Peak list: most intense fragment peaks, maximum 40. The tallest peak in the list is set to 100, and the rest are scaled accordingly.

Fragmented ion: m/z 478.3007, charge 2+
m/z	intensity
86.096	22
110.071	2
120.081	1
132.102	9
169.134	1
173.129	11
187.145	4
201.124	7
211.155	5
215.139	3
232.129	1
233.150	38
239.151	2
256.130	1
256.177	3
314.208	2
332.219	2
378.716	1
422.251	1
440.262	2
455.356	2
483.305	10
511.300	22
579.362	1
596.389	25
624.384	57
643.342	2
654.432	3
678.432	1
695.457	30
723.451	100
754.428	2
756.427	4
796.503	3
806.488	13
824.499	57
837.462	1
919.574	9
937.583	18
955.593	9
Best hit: RVPSALVTL
Estimated probability: 99%
Lower-ranked matches: none
Modifications: none
Elemental formula: C43H78N12O12
Precursor error: +0.7 ppm
Cleavages seen: 6 of 8
Protein's organism: Homo sapiens
Observed mass: 954.587 Da
Fragment matches:
| m/z | ion |
|---|---|
| 132.102 | y1+ |
| 233.150 | y2+ |
| 332.219 | y3+ |
| 256.177 | b2+ |
| 440.262 | b4+ |
| 511.300 | b5+ |
| 624.384 | b6+ |
| 723.451 | b7+ |
| 824.499 | b8+ |
| 215.139 | y2-H2O+ |
| 314.208 | y3-H2O+ |
| 239.151 | b2-NH3+ |
| 422.251 | b4-H2O+ |
| 806.488 | b8-H2O+ |
| 483.305 | a5+ |
| 596.389 | a6+ |
| 695.457 | a7+ |
| 796.503 | a8+ |
| 955.593 | precursor+ |
| 173.129 | int VT-CO |
| 201.124 | int VT |
| 256.130 | int PSA |
| 86.096 | imm. L/I |

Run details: Sample source (organism): Homo sapiens. Conditions of this sample: run type: fraction series; strain: SK-N-MC expressing HLA-A*02:01; material: cells; health: Ewing sarcoma; treatment: untreated; extract: HLA class I peptides (bb7.2 immunoprecipitation); fraction: 4. Peptides analyzed as is, no protease digest. Recorded on Orbitrap Fusion.